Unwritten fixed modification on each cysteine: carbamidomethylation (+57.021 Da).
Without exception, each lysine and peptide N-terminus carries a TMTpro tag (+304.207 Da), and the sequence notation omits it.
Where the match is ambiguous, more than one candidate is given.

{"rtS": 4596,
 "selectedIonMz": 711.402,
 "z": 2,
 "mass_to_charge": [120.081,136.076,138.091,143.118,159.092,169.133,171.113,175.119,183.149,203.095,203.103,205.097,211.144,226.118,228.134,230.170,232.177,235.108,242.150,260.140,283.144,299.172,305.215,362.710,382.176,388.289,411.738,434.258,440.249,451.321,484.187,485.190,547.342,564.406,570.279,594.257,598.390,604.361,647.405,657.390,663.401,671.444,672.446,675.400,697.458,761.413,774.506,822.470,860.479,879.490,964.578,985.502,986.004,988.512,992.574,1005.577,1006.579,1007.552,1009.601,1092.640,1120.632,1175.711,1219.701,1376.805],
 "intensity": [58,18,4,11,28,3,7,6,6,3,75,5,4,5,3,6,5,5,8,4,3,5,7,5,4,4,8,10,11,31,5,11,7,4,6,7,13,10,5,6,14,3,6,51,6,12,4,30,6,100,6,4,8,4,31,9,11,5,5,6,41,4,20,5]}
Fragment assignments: y2 +PS 203.103, b1 +E 434.258, b2 +L 547.342, b3 +G 604.361, b4 +A 675.400, b5 +F 822.470, b6 +G 879.490, b7 +L 992.574, b8 +Q 1120.632, b9 +V 1219.701, b4-H2O 657.390, a4 647.405, a7 964.578, a8 1092.640, int. LG-CO 143.118, int. LG 171.113, int. FG 205.097, int. QV 228.134, int. LQ 242.150, int. GLQ 299.172, imm. F 120.081, tag ion 305.215
Candidate peptides:
1. ELGAFGLQVPS	99%
Modifications: only the fixed ones
Molecular formula: C59[13C]7H105N13[15N]2O19
Calculated monoisotopic mass: 1420.7887 Da
Bonds covered: 9 of 10
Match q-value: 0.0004
Protein match: Very long-chain specific acyl-CoA dehydrogenase, mitochondrial (Acadvl, P50544)
Taxon: Mus musculus
Neutral mass: 1420.789 Da
Cleavage: one end was not made by the enzyme
Order not shown by the fragments: P10-S11

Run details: This sample is of Mus musculus origin. Recorded for this sample: extract: streptavidin-enriched biotinylated proteins; fraction: fraction 6. Enzymatic digestion was performed using trypsin. Spectra were acquired by HCD fragmentation.